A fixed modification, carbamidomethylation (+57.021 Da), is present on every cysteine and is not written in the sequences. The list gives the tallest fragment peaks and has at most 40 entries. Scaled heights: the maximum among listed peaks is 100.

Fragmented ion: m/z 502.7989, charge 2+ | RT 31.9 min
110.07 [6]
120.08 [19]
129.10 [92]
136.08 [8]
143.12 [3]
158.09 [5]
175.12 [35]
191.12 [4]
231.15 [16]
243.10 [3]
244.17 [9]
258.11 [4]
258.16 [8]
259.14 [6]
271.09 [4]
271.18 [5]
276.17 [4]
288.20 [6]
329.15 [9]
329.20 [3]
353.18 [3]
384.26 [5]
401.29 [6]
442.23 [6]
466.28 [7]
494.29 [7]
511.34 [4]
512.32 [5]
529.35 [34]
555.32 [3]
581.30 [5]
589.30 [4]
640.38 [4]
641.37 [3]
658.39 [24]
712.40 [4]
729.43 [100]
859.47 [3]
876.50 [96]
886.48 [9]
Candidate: KFAEQLIR
Assignment confidence: secure, 99%
Theoretical neutral mass: 1003.5815 Da; Mass error: +1.8 ppm; Protein match: Deoxynucleoside triphosphate triphosphohydrolase SAMHD1 (SAMHD1, Q9Y3Z3); Residues whose order the peaks leave open: none
Ion assignments:
- 729.43: y6
- 876.50: y7
- 175.12: y1
- 529.35: y4
- 658.39: y5
- 120.08: immonium F
- 329.15: internal AEQ
- 258.16: b2-H2O
- 494.29: precursor-NH3++
- 401.29: y3
- 442.23: internal AEQL
- 259.14: b2-NH3
- 288.20: y2
- 512.32: y4-NH3
- 271.18: y2-NH3
- 158.09: y1-NH3
- 384.26: y3-NH3
- 276.17: b2
- 640.38: y5-H2O
- 511.34: y4-H2O
- 712.40: y6-NH3
- 258.11: internal EQ
- 859.47: y7-NH3
- 329.20: b3-H2O

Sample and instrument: Species of origin: Homo sapiens. Which fragmentation method? HCD.